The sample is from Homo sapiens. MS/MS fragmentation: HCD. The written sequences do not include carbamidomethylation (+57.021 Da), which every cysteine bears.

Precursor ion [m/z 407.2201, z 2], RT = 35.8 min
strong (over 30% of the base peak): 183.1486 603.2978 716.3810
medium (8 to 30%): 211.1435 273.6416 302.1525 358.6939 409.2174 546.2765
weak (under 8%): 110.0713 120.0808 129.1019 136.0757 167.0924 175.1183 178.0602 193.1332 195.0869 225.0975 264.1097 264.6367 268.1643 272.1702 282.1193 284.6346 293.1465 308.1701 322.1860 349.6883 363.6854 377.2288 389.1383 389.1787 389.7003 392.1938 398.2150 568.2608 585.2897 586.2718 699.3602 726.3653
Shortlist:
* PLGHSFR (secure, 99%)
Chemical formula: C37H56N12O9; Calculated monoisotopic mass: 812.4293 Da; Precursor error: -4.5 ppm; Explained intensity: 92%; Source protein: Serine/threonine-protein kinase ULK4 (ULK4, Q96C45); Taxon: Homo sapiens; Observed mass: 812.426 Da; Order taken from the database: none
Fragment assignments: {"175.1183": "y1", "322.1860": "y2", "409.2174": "y3", "546.2765": "y4", "273.6416": "y4 2+", "603.2978": "y5", "302.1525": "y5 2+", "716.3810": "y6", "358.6939": "y6 2+", "211.1435": "b2", "268.1643": "b3", "392.1938": "y3-NH3", "264.6367": "y4-H2O 2+", "585.2897": "y5-H2O", "586.2718": "y5-NH3", "293.1465": "y5-H2O 2+", "699.3602": "y6-NH3", "349.6883": "y6-H2O 2+", "193.1332": "b2-H2O", "183.1486": "a2", "398.2150": "precursor-H2O 2+", "167.0924": "int(GH-CO)", "195.0869": "int(GH)", "225.0975": "int(HS)", "264.1097": "int(GHS-H2O)", "282.1193": "int(GHS)", "308.1701": "int(LGH)", "110.0713": "imm. H", "120.0808": "imm. F"}